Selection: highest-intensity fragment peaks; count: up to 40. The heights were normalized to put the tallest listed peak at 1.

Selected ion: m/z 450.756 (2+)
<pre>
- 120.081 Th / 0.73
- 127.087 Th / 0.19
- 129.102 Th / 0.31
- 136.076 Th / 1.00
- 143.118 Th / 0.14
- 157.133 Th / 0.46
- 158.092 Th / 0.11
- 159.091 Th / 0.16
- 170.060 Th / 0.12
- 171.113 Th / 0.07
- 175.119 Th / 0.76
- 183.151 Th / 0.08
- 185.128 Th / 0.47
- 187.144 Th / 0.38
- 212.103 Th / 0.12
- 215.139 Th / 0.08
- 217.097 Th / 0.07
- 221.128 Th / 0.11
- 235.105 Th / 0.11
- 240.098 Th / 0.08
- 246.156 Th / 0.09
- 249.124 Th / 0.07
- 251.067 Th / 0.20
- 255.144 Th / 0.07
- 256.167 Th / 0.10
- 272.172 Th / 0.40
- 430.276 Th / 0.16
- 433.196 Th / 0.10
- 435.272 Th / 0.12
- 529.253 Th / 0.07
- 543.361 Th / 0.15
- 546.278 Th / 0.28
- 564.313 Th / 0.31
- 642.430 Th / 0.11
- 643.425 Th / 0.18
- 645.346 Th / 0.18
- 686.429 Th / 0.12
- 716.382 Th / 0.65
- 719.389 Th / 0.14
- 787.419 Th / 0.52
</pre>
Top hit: IAAVNWAR
Match probability: 99%
Also possible: n/a
PTMs: none | Elemental formula: C41H65N13O10 | Intensity explained: 42% | Bond coverage: 6 of 7 | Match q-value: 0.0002 | Source protein: CTP synthase (PTSG_04778, F2U9N8) | Protein positions: 392-399
Fragment matches:
175.119: y_1
246.156: y_2
546.278: y_4
645.346: y_5
716.382: y_6
787.419: y_7
185.128: b_2
256.167: b_3
158.092: y_1-17
529.253: y_4-17
157.133: a_2
143.118: int(AV-28)
171.113: int(AV)
159.091: Imm-W

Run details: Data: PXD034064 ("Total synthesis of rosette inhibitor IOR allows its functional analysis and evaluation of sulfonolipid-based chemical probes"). Cleavage enzyme: trypsin.